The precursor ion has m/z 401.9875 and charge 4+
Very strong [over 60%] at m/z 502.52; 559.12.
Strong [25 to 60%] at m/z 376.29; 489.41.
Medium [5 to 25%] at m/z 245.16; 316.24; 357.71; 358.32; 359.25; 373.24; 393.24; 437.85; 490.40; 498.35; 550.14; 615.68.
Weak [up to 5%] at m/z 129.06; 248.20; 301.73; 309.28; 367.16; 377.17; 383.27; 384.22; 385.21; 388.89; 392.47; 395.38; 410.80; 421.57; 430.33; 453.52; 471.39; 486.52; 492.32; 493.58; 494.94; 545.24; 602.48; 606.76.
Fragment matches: y2 at 248.20; y3 at 376.29; y4 at 489.41; y4^2 at 245.16; y5 at 602.48; b7^2 at 437.85; b8^2 at 502.52; b9^2 at 559.12; y4-18 at 471.39; b9-18^2 at 550.14; y3 M+1 at 377.17; y4 M+1 at 490.40
Candidates:
* KIKVEFEELLQTK: almost certain
Elemental formula: C74H125N17O22
Mass error: +1.5 ppm
Share of listed intensity explained: 71%
Protein match: PDZ domain-containing protein 8 (Pdzd8, B9EJ80)
Taxon: Mus musculus
Neutral mass: 1603.921 Da
Residues whose order the peaks leave open: K1-E7, T12-K13

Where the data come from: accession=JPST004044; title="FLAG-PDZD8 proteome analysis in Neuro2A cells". organism=Mus musculus. Sample details: strain: Neuro2A; material: cells; extract: FLAG immunoprecipitate. Digestion was done with trypsin. Tandem mass spectra were obtained on LTQ Orbitrap. The fragment scans are low resolution (about ±0.5 m/z).